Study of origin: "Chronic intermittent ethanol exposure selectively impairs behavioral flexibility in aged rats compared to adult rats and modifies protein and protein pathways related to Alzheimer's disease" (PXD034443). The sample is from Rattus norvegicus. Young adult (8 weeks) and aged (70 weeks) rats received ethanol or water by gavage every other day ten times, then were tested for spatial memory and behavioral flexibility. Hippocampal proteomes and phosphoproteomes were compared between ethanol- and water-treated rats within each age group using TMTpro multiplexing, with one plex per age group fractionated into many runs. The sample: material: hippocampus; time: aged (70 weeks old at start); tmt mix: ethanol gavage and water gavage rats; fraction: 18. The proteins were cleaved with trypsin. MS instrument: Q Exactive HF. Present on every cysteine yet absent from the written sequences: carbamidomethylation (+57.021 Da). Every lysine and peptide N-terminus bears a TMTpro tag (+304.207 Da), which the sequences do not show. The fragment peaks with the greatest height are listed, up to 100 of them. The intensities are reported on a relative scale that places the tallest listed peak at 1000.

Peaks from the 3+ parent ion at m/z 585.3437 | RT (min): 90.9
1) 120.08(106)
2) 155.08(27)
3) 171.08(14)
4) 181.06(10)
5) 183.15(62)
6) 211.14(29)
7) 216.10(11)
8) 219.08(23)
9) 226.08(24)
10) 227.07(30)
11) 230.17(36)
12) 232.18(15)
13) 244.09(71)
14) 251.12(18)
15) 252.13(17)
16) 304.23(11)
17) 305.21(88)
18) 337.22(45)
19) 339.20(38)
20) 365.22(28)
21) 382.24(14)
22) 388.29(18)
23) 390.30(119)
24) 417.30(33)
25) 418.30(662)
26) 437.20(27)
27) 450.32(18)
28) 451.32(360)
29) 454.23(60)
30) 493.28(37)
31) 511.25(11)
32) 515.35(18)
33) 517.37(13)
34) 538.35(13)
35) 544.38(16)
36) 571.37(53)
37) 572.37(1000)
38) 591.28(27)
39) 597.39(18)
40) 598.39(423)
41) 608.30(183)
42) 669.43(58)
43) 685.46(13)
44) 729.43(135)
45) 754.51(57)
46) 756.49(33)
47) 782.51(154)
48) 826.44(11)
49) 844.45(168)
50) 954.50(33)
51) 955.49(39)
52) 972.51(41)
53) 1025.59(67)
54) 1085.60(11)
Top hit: LPGPLQDMFK, confident
Modifications: only the fixed ones
Calculated monoisotopic mass: 1753.0094 Da
Explained intensity: 89%
Bond coverage: 9 of 9
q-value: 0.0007
Observed mass: 1753.009 Da
Termini: one end was not made by the enzyme
Stretches of unproven order: none
Identified fragments: 120.08 -> imm(F), 155.08 -> internal PG, 183.15 -> internal PL-CO, 211.14 -> internal PL, 216.10 -> internal QD-CO, 244.09 -> internal QD, 252.13 -> internal PGP, 305.21 -> tag ion, 339.20 -> internal PLQ, 365.22 -> y(3)^2, 390.30 -> a(1), 418.30 -> b(1), 451.32 -> y(1), 454.23 -> internal PLQD, 493.28 -> internal PGPLQ, 515.35 -> b(2), 544.38 -> a(3), 572.37 -> b(3), 598.39 -> y(2), 608.30 -> internal PGPLQD, 669.43 -> b(4), 729.43 -> y(3), 754.51 -> a(5), 782.51 -> b(5), 826.44 -> y(4)-H2O, 844.45 -> y(4), 954.50 -> y(5)-H2O, 955.49 -> y(5)-NH3, 972.51 -> y(5), 1025.59 -> b(7), 1085.60 -> y(6)